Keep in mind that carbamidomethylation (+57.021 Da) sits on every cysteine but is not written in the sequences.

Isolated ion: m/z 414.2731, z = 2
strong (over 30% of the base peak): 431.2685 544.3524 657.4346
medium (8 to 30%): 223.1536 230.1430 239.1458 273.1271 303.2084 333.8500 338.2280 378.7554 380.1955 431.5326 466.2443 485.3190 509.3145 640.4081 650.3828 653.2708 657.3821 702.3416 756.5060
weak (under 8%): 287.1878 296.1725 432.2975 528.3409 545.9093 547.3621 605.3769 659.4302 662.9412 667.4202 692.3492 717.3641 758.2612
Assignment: AVIIQKR 98%
Modifications: none
Explained intensity: 59%
Cleavages seen: 5 of 6
From protein: Unconventional myosin-Va (Myo5a, Q9QYF3)
Protein positions: 866-872
Taxon: Rattus norvegicus
Precursor neutral mass: 826.532 Da
Peak annotations:
- y2+ +KR, 303.2084
- y3+ +Q, 431.2685
- y4+ +I, 544.3524
- y5+ +I, 657.4346
- y6+ +V, 756.5060
- y6++, 378.7554
- y5-NH3+, 640.4081

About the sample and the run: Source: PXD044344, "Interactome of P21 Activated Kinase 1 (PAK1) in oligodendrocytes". Material from Rattus norvegicus was analysed. Recorded for this sample: material: primary oligodendrocyte culture cells; treatment: anti-PAK1 immunoprecipitation; time: 4 days in vitro; extract: PAK1 immunoprecipitate, in-gel trypsin digest. Peptides were produced with trypsin as the protease. Source instrument: timsTOF Pro.